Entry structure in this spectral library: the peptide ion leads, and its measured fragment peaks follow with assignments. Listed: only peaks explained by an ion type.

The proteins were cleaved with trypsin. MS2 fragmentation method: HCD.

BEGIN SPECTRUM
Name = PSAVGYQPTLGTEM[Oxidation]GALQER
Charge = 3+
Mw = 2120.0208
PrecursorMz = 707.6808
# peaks
136.08 <709> [Y immonium]
175.12 <657> [y1]
185.09 <269> [b2]
238.12 <337> [b3-H2O]
256.13 <542> [b3]
327.20 <271> [a4]
355.20 <434> [b4]
412.22 <256> [b5]
432.22 <338> [y3]
575.28 <450> [b6]
616.34 <274> [y5]
673.36 <999> [y6]
703.34 <754> [b7]
820.40 <452> [y7]
885.45 <297> [y8-CH4SO]
949.45 <267> [y8]
1043.52 <578> [y10-CH4SO]
1107.51 <543> [y10]
END SPECTRUM
Match probability: 0.99